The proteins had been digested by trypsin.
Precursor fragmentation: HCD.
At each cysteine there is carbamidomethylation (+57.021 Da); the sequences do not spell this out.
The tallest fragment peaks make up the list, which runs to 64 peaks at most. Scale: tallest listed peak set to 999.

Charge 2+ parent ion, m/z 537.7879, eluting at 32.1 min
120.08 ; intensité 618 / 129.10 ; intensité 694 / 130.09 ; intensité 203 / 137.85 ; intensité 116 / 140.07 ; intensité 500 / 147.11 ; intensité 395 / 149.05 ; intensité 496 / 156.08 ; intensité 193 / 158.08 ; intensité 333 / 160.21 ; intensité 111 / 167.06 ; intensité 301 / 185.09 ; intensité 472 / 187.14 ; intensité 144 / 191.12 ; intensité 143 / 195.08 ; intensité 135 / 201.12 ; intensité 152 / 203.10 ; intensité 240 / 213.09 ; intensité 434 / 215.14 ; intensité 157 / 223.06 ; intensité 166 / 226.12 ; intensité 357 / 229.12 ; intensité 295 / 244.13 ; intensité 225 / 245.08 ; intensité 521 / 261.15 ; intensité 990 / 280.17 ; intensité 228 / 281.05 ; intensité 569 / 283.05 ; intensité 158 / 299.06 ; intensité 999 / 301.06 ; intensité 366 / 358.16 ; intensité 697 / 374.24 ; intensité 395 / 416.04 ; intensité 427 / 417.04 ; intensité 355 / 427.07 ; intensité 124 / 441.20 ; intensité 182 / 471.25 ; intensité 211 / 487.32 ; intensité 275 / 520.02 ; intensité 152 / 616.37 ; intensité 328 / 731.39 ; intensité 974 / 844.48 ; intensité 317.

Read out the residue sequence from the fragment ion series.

A neutral mass of 1073.561 Da follows from the precursor at m/z 537.7879 with charge 2+.

y-ion ladder, read starting at the C-terminus, from H2O plus a proton (19.018):
y1 147.11: +128.09 = K
y2 261.15: +114.04 = N
y3 374.24: +113.09 = L/I
y4 487.32: +113.08 = L/I
y5 616.37: +129.05 = E
y6 731.39: +115.02 = D
y7 844.48: +113.09 = L/I
End of the y ladder to MH+: 230.09 = a gap that could be E + T

These singly charged ions give only part of the sequence: {230.09}LDELLNK. L stands for leucine or isoleucine, which have the same mass.

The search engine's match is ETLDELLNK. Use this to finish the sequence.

230.09 = ET (calculated 230.090)
Calculated mass 1073.560 Da; observed 1073.561 Da.

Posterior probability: 0.99
Marked peaks:
| m/z | ion |
|---|---|
| 129.10 | y1-H2O |
| 130.09 | y1-NH3 |
| 147.11 | y1 |
| 203.10 | a2 |
| 213.09 | b2-H2O |
| 244.13 | y2-NH3 |
| 261.15 | y2 |
| 358.16 | int. LDE |
| 374.24 | y3 |
| 441.20 | b4-H2O |
| 471.25 | int. LDEL |
| 487.32 | y4 |
| 616.37 | y5 |
| 731.39 | y6 |
| 844.48 | y7 |